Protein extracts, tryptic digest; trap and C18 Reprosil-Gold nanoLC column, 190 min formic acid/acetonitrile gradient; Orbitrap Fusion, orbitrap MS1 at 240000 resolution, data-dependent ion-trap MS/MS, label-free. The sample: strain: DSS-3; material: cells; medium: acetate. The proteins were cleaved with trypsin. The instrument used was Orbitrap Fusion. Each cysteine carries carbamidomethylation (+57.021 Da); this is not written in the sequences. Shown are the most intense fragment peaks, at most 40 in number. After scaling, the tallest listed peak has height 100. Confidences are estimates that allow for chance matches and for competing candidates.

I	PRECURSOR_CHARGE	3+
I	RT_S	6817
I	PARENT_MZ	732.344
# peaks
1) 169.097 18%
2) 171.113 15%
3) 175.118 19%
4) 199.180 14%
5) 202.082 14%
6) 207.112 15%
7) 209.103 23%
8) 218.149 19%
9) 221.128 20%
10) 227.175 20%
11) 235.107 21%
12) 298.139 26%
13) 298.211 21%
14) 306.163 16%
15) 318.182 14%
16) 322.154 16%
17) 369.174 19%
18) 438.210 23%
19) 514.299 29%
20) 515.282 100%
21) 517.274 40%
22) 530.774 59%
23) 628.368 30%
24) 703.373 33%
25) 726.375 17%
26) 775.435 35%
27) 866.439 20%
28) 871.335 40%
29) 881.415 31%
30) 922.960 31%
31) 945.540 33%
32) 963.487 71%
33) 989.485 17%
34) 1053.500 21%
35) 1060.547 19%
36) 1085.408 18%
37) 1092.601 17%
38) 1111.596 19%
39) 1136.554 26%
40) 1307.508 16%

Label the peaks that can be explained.
218.15 (y2 +AK), 515.28 (y5 +PAE), 628.37 (y6 +L), 775.44 (y7 +F), 945.54 (y9 +GL), 1092.60 (y10 +F), 209.10 (b2 +HA), 438.21 (b5 +SAA), 871.34 (b9), 1307.51 (b13), 1085.41 (b11-H2O), 298.14 (internal-PAE), 318.18 (internal-FGL), 369.17 (internal-PAEA)

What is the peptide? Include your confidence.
{"HASAATGCDMTFGLFLPAEAK": 0.99}
Apparently also in the isolation window: SNFLLHYNFPPYSVGEVGR (3+, m/z 732.70): 175.12 (y1), 202.08 (b2), 517.27 (y5), 703.37 (y7), 866.44 (y8), 963.49 (y9), 989.49 (b8), 1060.55 (y10), 1136.55 (b9)